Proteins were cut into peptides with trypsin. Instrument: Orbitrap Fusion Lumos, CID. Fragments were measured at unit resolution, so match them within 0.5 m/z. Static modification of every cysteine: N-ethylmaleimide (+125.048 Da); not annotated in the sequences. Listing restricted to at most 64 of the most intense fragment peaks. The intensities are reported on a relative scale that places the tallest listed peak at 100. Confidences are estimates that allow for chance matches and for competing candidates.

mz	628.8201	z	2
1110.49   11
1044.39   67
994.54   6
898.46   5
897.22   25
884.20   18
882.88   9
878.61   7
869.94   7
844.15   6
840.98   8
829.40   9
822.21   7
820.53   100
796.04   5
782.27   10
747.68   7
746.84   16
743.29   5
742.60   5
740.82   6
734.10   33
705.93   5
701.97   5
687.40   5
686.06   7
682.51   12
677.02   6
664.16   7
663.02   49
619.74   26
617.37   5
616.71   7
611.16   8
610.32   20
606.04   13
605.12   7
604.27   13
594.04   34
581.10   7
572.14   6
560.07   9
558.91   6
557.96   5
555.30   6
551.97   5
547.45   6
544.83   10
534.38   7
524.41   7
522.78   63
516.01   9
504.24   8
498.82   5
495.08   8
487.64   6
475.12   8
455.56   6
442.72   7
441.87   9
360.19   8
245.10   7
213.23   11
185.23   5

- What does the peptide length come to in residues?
  It has 11 residues.

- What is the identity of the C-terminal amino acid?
  Residue: lysine (K).

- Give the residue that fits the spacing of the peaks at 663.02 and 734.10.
  The spacing comes out at 71.08. That corresponds to alanine (A), residue mass 71.04.

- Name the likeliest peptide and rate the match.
  LVFYAGMDNVK - 99%

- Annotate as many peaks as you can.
  y4 475.12, y5 606.04, y6 663.02, y7 734.10, y9 1044.39, y9(2+) 522.78, y10(2+) 572.14, b2 213.23, b5 594.04, b7 782.27, b10 1110.49, a4 495.08, y3 or b3 360.19, y8 or b8 897.22, precursor-H2O(2+) 619.74, y6 iso1 664.16

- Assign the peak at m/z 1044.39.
  m/z 1044.39 represents y9, namely the last 9 residues (FYAGMDNVK), charge 1+.